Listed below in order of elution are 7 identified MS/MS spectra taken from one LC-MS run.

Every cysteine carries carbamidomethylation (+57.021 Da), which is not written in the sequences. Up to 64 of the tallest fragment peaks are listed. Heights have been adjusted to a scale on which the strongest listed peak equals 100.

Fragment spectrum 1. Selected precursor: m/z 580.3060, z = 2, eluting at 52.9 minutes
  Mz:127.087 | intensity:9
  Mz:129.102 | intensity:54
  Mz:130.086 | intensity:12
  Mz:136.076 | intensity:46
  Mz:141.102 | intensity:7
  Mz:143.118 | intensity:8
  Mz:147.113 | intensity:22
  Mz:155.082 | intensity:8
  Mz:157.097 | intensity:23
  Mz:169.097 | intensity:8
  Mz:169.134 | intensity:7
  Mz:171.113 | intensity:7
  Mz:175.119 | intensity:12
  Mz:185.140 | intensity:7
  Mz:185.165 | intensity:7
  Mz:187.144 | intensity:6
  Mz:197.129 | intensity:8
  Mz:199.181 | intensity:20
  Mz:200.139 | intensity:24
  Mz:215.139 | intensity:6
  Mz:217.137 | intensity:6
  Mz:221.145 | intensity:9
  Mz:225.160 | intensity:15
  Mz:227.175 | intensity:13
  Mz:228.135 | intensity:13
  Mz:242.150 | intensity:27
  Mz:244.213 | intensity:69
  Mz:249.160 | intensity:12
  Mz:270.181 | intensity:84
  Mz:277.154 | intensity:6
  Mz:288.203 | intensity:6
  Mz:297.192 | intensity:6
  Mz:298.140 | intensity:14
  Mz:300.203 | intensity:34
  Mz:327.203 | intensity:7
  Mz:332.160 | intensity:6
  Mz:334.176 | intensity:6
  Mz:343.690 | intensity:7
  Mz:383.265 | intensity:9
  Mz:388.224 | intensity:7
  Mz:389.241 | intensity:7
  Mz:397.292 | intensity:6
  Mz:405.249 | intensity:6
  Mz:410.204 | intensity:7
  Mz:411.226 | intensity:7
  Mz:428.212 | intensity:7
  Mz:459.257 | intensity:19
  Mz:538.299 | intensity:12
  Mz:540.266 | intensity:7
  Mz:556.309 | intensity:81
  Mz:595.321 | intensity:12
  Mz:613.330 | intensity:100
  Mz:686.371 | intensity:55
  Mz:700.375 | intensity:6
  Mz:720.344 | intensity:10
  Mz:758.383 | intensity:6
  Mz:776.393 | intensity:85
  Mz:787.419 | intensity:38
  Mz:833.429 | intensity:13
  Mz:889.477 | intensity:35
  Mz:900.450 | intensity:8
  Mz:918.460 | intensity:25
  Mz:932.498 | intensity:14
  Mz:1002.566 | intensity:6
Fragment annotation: 147.113 y1, 389.241 y3, 686.371 y6, 343.690 y6++, 787.419 y7, 918.460 y8, 242.150 b3, 129.102 y1-H2O, 130.086 y1-NH3, 900.450 y8-H2O
Best candidate: AGLMTPAEIEK
Estimated confidence: 99%
PTMs: none
Theoretical neutral mass: 1158.5955 Da
Share of listed intensity explained: 21%
Cleavages seen: 5 of 10

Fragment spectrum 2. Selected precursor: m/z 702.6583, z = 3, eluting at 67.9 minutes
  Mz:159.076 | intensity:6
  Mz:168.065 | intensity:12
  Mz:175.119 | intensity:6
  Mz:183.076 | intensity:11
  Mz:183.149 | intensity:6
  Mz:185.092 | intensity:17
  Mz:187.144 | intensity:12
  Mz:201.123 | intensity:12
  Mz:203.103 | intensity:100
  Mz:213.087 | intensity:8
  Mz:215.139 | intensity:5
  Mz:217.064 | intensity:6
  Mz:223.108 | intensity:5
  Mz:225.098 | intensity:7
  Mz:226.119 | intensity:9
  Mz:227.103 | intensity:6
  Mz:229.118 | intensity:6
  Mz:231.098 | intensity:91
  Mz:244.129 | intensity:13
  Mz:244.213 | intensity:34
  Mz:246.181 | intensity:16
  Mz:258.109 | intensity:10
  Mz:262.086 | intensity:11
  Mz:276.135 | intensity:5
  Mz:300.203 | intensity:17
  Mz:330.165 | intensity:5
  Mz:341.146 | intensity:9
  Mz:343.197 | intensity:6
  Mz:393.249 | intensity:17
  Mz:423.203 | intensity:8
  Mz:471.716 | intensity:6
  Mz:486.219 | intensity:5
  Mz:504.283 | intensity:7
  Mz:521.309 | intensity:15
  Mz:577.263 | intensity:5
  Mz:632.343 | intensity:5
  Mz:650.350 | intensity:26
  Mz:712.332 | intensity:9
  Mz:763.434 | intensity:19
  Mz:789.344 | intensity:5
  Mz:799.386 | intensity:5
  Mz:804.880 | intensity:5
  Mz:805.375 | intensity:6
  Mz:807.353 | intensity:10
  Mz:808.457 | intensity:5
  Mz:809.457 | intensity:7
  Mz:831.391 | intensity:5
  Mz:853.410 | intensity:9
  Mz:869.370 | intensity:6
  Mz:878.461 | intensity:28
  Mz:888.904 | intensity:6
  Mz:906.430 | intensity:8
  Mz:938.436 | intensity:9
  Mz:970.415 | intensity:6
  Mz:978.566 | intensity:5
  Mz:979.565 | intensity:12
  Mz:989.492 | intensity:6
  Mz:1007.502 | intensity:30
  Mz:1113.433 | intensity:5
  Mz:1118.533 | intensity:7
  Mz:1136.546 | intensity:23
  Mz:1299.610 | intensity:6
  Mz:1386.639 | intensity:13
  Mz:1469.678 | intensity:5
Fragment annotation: 246.181 y2, 393.249 y3, 521.309 y4, 650.350 y5, 763.434 y6, 878.461 y7, 1007.502 y8, 1136.546 y9, 1299.610 y10, 1386.639 y11, 831.391 y13++, 888.904 y14++, 938.436 y15++, 231.098 b2, 330.165 b3, 807.353 b7, 970.415 b8, 504.283 y4-NH3, 632.343 y5-H2O, 989.492 y8-H2O, 1118.533 y9-H2O, 1469.678 y12-CH4SO, 799.386 y13-CH4SO++, 213.087 b2-H2O, 789.344 b7-H2O, 203.103 a2, 201.123 EV-CO internal, 229.118 EV internal, 244.129 DK internal, 258.109 EQ internal, 276.135 QF internal, 343.197 VDK internal, 486.219 DLEQ internal
Best candidate: TEVDKM[+15.9949]SYEEDLEQFVK
Estimated confidence: 99%
PTMs: oxidation on M6
Theoretical neutral mass: 2104.9511 Da
Share of listed intensity explained: 66%
Cleavages seen: 13 of 16

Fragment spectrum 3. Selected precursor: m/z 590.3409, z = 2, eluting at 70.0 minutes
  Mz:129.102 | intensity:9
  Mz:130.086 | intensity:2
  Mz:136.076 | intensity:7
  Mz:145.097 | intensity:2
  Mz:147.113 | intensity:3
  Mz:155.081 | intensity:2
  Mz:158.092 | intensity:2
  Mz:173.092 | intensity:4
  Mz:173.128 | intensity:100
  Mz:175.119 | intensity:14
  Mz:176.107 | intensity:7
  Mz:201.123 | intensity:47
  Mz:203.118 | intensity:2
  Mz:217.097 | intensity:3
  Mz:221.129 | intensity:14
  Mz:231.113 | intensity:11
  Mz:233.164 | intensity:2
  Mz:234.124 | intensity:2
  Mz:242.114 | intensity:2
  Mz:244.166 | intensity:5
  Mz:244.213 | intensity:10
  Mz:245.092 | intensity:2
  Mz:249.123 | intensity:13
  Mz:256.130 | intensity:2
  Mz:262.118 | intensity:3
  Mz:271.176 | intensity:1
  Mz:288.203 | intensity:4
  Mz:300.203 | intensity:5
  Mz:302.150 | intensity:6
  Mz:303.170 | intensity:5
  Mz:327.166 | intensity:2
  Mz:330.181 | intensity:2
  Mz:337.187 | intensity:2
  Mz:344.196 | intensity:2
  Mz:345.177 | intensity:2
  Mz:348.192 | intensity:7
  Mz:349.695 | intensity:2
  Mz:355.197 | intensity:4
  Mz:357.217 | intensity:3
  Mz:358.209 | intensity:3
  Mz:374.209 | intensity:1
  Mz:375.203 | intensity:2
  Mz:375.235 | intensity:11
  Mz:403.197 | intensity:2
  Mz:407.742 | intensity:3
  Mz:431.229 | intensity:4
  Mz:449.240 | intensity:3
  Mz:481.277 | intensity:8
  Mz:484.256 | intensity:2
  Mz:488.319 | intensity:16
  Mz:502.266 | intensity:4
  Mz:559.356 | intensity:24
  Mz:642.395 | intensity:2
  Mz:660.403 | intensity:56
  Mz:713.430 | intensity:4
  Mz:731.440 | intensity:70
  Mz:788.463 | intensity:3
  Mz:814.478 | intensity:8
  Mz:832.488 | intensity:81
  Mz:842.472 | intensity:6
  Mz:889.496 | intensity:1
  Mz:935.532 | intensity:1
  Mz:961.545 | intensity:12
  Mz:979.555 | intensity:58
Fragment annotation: 175.119 y1, 288.203 y2, 375.235 y3, 488.319 y4, 559.356 y5, 660.403 y6, 731.440 y7, 832.488 y8, 979.555 y9, 201.123 b2, 348.192 b3, 449.240 b4, 158.092 y1-NH3, 271.176 y2-NH3, 358.209 y3-NH3, 642.395 y6-H2O, 713.430 y7-H2O, 814.478 y8-H2O, 407.742 y8-H2O++, 961.545 y9-H2O, 481.277 y9-H2O++, 330.181 b3-H2O, 431.229 b4-H2O, 502.266 b5-H2O, 173.128 a2, 145.097 TA-CO internal, 155.081 TA-H2O internal, 173.092 TA internal, 221.129 FT-CO internal, 231.113 FT-H2O internal, 249.123 FT internal, 345.177 TATA internal
Best candidate: SLFTATAISLR
Estimated confidence: 99%
PTMs: none
Theoretical neutral mass: 1178.6659 Da
Share of listed intensity explained: 84%
Cleavages seen: 9 of 10

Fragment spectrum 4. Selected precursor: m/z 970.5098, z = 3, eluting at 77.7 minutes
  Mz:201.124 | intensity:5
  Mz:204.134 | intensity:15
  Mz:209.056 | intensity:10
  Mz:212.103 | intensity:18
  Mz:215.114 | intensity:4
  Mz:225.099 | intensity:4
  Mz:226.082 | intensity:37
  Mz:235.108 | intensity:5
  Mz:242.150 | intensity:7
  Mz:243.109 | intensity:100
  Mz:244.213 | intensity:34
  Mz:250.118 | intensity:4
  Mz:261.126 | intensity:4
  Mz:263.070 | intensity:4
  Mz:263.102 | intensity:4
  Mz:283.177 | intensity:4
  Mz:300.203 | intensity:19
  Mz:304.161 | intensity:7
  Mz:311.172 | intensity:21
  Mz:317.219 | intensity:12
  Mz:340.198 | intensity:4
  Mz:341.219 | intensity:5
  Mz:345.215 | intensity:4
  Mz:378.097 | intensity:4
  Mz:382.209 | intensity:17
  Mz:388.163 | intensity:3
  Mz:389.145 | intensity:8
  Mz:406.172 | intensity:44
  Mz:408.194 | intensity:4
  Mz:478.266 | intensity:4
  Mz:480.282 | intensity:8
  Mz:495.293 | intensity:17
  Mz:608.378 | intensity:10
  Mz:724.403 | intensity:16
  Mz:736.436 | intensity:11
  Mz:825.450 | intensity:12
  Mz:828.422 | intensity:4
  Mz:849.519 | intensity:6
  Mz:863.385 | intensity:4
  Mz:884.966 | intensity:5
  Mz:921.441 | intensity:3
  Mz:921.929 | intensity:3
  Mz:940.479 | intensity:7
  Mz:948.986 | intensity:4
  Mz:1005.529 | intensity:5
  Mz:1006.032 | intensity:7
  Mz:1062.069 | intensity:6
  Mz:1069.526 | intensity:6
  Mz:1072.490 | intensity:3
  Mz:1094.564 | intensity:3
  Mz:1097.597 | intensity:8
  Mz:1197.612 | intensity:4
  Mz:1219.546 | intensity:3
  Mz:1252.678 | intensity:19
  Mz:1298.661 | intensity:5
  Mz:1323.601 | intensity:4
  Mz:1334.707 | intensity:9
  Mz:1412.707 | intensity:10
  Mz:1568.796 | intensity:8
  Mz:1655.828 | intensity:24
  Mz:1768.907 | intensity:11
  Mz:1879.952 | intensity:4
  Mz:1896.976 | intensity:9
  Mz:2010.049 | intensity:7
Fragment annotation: 204.134 y2, 317.219 y3, 480.282 y4, 724.403 y6, 825.450 y7, 940.479 y8, 1069.526 y9, 1197.612 y10, 1298.661 y11, 1412.707 y12, 1568.796 y14, 1655.828 y15, 828.422 y15++, 1768.907 y16, 884.966 y16++, 1896.976 y17, 948.986 y17++, 2010.049 y18, 1005.529 y18++, 1062.069 y19++, 1097.597 y20++, 1252.678 y23++, 243.109 b2, 406.172 b3, 1879.952 y17-NH3, 225.099 b2-H2O, 226.082 b2-NH3, 388.163 b3-H2O, 389.145 b3-NH3, 215.114 a2, 201.124 IS internal, 212.103 PN internal, 242.150 LQ internal, 261.126 YP internal, 311.172 PNV internal, 382.209 PNVA internal, 408.194 PFY internal, 495.293 PNVAL internal, 608.378 PNVALL internal, 1006.032 y18++ M+1
Best candidate: NQYPNVALLQISGVNTKEDTPFYIGK
Estimated confidence: 99%
PTMs: none
Theoretical neutral mass: 2908.4971 Da
Share of listed intensity explained: 76%
Cleavages seen: 19 of 25

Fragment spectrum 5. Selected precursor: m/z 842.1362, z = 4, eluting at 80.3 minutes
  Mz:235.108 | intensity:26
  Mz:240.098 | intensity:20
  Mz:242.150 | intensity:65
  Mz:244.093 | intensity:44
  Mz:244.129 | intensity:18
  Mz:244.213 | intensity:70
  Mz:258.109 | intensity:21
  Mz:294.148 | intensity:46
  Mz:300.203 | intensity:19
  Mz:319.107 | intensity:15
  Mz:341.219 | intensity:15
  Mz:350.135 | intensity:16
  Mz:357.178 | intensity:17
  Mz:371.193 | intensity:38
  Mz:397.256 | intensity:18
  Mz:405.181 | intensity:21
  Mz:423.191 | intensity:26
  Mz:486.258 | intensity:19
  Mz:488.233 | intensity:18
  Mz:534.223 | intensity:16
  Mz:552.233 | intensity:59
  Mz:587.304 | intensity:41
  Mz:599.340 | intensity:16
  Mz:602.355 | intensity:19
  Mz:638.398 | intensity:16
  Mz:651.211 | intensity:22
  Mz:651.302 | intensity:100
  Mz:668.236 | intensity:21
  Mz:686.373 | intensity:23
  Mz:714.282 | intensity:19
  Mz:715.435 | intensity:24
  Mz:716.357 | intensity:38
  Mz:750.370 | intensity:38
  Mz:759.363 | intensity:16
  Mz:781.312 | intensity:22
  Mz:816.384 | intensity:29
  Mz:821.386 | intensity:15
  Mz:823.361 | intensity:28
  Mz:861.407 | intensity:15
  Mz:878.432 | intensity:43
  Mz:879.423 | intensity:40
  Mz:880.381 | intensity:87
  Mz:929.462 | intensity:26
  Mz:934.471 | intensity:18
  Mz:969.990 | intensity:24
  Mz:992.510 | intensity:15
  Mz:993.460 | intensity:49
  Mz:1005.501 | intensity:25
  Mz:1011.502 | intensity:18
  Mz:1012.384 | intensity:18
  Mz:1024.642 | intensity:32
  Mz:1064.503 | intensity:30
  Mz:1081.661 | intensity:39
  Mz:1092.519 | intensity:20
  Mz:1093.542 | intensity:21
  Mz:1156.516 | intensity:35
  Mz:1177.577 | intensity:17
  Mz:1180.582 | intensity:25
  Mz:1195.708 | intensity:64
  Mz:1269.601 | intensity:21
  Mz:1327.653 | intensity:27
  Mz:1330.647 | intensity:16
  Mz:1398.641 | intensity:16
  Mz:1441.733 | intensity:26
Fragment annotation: 294.148 y2, 423.191 y3, 552.233 y4, 651.302 y5, 750.370 y6, 878.432 y7, 993.460 y8, 1156.516 y9, 1269.601 y10, 1398.641 y11, 821.386 y13++, 934.471 y15++, 969.990 y16++, 1005.501 y17++, 1177.577 y20++, 235.108 b2, 350.135 b3, 668.236 b6, 781.312 b7, 1012.384 b9, 405.181 y3-H2O, 488.233 y4-CH4SO, 534.223 y4-H2O, 587.304 y5-CH4SO, 686.373 y6-CH4SO, 861.407 y7-NH3, 929.462 y8-CH4SO, 1092.519 y9-CH4SO, 651.211 b6-NH3, 319.107 NGM[+15.9949] internal, 486.258 IDKE internal
Best candidate: SFDNGM[+15.9949]ICASEQAAIIDKEIYDQVVEEM[+15.9949]K
Estimated confidence: 99%
PTMs: oxidation on M6 and oxidation on M28
Theoretical neutral mass: 3364.5149 Da
Share of listed intensity explained: 47%
Cleavages seen: 19 of 28
Looks chimeric with: TVTSVNGPLVILDNIK (2+), giving 602.355 y5, 715.435 y6, 1024.642 y9, 1081.661 y10, 1195.708 y11

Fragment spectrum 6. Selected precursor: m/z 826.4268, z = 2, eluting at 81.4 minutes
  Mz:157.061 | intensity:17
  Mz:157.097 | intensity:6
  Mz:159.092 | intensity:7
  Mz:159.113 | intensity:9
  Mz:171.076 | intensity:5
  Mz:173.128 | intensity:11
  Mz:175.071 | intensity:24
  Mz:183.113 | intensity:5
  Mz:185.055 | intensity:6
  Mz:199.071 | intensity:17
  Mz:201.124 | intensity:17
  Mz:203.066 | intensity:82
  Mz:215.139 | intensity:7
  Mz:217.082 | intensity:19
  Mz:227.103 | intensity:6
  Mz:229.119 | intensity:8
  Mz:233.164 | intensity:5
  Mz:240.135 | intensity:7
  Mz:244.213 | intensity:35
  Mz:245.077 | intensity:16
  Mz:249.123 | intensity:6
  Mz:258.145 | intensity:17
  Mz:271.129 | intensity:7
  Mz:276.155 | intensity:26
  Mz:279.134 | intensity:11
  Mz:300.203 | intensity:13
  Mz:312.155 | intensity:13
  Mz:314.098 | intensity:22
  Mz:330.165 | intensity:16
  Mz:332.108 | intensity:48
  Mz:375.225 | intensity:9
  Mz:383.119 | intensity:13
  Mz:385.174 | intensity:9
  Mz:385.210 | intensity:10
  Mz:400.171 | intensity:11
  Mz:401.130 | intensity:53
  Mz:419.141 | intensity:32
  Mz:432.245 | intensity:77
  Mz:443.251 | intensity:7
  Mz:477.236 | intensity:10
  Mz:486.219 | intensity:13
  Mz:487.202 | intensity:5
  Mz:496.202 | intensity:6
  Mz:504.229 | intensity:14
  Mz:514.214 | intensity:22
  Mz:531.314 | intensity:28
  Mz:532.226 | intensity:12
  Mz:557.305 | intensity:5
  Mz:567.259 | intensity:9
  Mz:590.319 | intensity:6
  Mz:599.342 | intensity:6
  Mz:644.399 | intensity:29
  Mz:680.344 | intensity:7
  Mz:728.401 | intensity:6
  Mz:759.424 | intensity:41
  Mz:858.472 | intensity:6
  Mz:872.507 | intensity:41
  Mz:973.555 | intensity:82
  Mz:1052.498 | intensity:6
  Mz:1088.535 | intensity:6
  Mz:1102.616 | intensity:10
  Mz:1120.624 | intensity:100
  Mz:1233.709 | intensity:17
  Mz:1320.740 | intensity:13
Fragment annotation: 276.155 y2, 375.225 y3, 432.245 y4, 531.314 y5, 644.399 y6, 759.424 y7, 872.507 y8, 973.555 y9, 1120.624 y10, 1233.709 y11, 1320.740 y12, 203.066 b2, 332.108 b3, 419.141 b4, 532.226 b5, 258.145 y2-H2O, 1102.616 y10-H2O, 185.055 b2-H2O, 314.098 b3-H2O, 401.130 b4-H2O, 514.214 b5-H2O, 175.071 a2, 504.229 a5, 157.097 VG internal, 173.128 SL-CO internal, 183.113 SL-H2O internal, 199.071 ES-H2O internal, 201.124 SL internal, 215.139 TL internal, 217.082 ES internal, 229.119 LD internal, 245.077 DE internal, 249.123 FT internal, 312.155 ESL-H2O internal, 330.165 ESL internal, 385.210 DLVG internal, 443.251 TLDL internal, 477.236 ESLF internal
Best candidate: SDESLFTLDLVGVEK
Estimated confidence: 99%
PTMs: none
Theoretical neutral mass: 1650.8352 Da
Share of listed intensity explained: 81%
Cleavages seen: 12 of 14

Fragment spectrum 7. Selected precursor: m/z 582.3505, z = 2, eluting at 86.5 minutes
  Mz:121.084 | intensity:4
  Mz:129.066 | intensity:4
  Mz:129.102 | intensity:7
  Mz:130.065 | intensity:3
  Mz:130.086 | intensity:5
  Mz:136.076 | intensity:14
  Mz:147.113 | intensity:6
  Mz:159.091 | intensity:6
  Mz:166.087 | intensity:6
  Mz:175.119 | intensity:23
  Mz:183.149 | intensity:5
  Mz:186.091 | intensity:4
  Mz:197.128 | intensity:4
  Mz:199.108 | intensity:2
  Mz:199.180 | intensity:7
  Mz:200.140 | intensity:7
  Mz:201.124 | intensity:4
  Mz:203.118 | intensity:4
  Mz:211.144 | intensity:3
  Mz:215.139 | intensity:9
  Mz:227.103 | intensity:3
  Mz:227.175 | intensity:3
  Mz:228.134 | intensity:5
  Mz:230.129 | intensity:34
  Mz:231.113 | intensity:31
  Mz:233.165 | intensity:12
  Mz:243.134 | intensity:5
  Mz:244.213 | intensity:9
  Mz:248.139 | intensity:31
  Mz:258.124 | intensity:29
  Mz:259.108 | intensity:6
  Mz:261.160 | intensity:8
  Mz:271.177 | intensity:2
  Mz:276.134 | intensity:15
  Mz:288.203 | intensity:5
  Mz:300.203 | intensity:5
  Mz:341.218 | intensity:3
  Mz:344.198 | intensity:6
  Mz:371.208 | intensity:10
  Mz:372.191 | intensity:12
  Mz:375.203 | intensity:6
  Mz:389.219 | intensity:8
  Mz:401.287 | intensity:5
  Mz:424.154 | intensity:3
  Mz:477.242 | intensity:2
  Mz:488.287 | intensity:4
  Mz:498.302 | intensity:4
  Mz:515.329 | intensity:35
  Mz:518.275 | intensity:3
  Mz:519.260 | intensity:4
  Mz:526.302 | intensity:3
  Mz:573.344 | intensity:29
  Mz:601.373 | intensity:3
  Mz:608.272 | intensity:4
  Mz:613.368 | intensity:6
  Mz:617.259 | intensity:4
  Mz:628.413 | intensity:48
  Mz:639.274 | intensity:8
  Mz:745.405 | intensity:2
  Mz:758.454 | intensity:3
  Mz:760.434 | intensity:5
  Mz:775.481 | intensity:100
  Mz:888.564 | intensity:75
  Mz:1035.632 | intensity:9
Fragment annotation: 175.119 y1, 288.203 y2, 401.287 y3, 515.329 y4, 628.413 y5, 775.481 y6, 888.564 y7, 1035.632 y8, 276.134 b2, 389.219 b3, 271.177 y2-NH3, 498.302 y4-NH3, 758.454 y6-NH3, 258.124 b2-H2O, 259.108 b2-NH3, 371.208 b3-H2O, 372.191 b3-NH3, 518.275 b4-H2O, 519.260 b4-NH3, 745.405 b6-H2O, 248.139 a2, 573.344 precursor-H2O++, 199.180 IL-CO internal, 200.140 LN-CO internal, 227.175 IL internal, 228.134 LN internal, 233.165 FI-CO internal, 261.160 FI internal, 341.218 LNI internal, 375.203 FLN internal, 488.287 IFLN internal
Best candidate: QFIFLNILR
Estimated confidence: 99%
PTMs: none
Theoretical neutral mass: 1162.6863 Da
Share of listed intensity explained: 70%
Cleavages seen: 8 of 8

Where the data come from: Sample origin: Entamoeba histolytica HM-1:IMSS. The sample: strain: HM-1:IMSS; material: trophozoites; genotype: empty vector (pEhEx-HA mock); treatment: DSP crosslinking; medium: BIS medium; extract: anti-HA co-immunoprecipitation eluate. enzyme=trypsin. Acquired on Orbitrap Fusion Lumos.